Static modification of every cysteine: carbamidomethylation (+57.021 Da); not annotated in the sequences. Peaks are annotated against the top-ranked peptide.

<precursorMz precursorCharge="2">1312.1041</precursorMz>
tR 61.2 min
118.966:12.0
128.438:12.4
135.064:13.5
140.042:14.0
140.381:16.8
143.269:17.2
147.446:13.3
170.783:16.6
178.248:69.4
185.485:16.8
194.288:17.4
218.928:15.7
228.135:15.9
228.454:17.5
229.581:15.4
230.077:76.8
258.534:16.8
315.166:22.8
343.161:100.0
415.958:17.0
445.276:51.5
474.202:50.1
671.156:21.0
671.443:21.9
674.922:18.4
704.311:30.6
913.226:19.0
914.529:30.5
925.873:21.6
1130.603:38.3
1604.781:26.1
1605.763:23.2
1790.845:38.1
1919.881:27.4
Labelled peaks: y4 at 445.28; y6 +LI at 671.44; y8 +QD at 914.53; y10 +SE at 1130.60; y14 at 1604.78; y16 +GE at 1790.85; y17 +E at 1919.88; b2 +DN at 230.08; b3 +I at 343.16; b4 +M at 474.20; b6 +MV at 704.31; a3 at 315.17; NI internal at 228.14
Candidates, best first:
  DNIMMVEGEMDEVSEQDLINALK | 0.90
Formula: C108H179N27O42S3
Explained intensity: 57%
Backbone bonds with an ion: 10 of 22
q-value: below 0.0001
Protein match: Polyribonucleotide nucleotidyltransferase (pnp, A0A2G9IGZ6)
Protein's organism: Prevotella intermedia
Order taken from the database: D1-N2, M5-V6, G8-E9, M10-V13, S14-E15, Q16-D17, N20-K23

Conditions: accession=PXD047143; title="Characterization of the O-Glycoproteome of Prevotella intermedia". Sample source (organism): Prevotella intermedia ATCC 25611 = DSM 20706. Conditions of this sample: strain: ATCC 25611. The protease used was trypsin. Which instrument? Orbitrap Fusion Lumos.